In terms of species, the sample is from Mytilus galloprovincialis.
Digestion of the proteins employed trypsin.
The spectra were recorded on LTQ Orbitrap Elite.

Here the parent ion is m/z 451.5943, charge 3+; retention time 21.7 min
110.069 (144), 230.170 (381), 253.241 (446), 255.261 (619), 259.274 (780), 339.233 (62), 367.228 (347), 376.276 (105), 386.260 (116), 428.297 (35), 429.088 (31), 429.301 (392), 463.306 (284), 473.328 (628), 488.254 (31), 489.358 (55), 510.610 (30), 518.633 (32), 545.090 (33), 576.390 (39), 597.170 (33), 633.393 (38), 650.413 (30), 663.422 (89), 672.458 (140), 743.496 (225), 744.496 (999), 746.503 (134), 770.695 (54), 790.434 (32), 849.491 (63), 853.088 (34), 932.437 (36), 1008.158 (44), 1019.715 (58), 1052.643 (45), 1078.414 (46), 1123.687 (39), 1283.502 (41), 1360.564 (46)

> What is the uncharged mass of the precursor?
The value is 1351.761 Da, the product of (m/z − 1.00728) and 3.

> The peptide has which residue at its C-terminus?
Lysine, i.e. K.

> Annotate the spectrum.
376.276: y1
463.306: y2
576.390: y3
663.422: y4
849.491: y6
367.228: b1
339.233: a1
110.069: H immonium
230.170: intact tag

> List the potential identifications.
[TMT6plex]-HHGESLSK[TMT6plex]
Estimated probability: 0.99